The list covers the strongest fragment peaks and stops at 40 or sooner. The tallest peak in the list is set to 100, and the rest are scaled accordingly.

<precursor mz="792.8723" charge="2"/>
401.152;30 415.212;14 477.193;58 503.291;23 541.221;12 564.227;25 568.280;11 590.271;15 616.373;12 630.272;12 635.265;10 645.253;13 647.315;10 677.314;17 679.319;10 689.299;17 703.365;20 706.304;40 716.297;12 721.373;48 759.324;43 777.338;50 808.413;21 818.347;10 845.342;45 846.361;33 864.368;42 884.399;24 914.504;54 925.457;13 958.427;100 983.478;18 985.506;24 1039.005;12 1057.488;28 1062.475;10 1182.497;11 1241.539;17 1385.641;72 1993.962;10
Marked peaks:
ion	m/z
internal PTYD	477.193
b6-H2O+	541.221
y6-H2O+	703.365
b7+	706.304
y6+	721.373
b8-H2O+	759.324
b8+	777.338
y7+	808.413
b9-H2O+	846.361
b9+	864.368
b11+	1062.475
Top hit: ASPTSDFASPTYDLI, 90%
Modified residues: none | Theoretical neutral mass: 1583.7355 Da | Explained intensity: 36% | Bonds covered: 4 of 14 | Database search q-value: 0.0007 | Precursor neutral mass: 1583.730 Da | Peptide ends: one end was not made by the enzyme | Residues whose order the peaks leave open: A1-F7, P10-T11, Y12-I15

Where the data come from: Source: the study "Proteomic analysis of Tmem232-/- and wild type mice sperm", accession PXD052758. Sample from Mus musculus. Recorded for this sample: material: sperm from caudal epididymis; time: 8 weeks old; multiplexed genotypes: Tmem232 knockout and wild type. The enzyme used for digestion was trypsin. The measurements were made on timsTOF Pro. Multiply charged fragments may be listed at their singly charged m/z, since the data were charge-deconvoluted.